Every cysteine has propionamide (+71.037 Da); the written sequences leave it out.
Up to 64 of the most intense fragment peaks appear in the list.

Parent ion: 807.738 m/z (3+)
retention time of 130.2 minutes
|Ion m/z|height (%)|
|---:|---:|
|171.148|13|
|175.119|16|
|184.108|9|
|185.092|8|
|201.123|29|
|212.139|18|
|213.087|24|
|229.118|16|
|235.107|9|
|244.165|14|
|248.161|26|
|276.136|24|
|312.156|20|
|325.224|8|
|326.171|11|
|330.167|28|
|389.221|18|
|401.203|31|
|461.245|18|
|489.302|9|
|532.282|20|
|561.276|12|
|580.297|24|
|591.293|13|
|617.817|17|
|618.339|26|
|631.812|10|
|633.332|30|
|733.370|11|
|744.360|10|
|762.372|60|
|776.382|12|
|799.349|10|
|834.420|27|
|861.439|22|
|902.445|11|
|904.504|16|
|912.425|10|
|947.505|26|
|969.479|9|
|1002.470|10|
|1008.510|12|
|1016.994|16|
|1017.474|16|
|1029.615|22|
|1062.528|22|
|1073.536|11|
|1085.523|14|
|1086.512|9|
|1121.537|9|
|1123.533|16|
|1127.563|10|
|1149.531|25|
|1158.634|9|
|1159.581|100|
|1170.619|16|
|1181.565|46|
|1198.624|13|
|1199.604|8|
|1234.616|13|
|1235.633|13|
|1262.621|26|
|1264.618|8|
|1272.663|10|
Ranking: unknown

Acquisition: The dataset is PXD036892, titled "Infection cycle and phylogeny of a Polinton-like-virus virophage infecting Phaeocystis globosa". Experimental condition: method: Q Exactive HF. The digesting enzyme was trypsin. Tandem mass spectra were obtained by HCD.